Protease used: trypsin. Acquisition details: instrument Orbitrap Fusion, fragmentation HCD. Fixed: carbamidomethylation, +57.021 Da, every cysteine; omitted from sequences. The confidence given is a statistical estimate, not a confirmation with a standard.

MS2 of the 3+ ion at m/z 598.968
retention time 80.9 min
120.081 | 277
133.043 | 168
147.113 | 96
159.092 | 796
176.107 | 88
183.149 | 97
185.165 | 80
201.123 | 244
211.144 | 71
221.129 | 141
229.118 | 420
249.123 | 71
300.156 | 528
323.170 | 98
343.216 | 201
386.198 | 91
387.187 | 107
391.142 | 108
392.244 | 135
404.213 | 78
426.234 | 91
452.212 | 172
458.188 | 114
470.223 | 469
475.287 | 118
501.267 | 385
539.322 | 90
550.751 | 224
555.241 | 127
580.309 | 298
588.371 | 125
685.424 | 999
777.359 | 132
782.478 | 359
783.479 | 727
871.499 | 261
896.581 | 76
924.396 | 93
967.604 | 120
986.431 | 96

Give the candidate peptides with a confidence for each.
{"FTCPLTGM[+15.9949]WPINTLK": "very high, 99%"}

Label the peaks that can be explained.
y6	685.424
immonium W	159.092
immonium F	120.081
y7	871.499
y6(2+)	343.216
immonium C(cam)	133.043
a2	221.129
b7	777.359
y5	588.371
y4	475.287
b3-18	391.142
int. PL-28	183.149
y1	147.113
b8	924.396
int. PINT	426.234
int. PINTL	539.322
b2	249.123
int. PL	211.144

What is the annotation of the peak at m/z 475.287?
Peak at m/z 475.287, assigned y4: the last 4 residues (NTLK), charge 1+.

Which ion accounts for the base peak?
The identity of the m/z 685.424 peak is y6: the last 6 residues (PINTLK), charge 1+.

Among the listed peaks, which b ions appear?
b2, b7 and b8.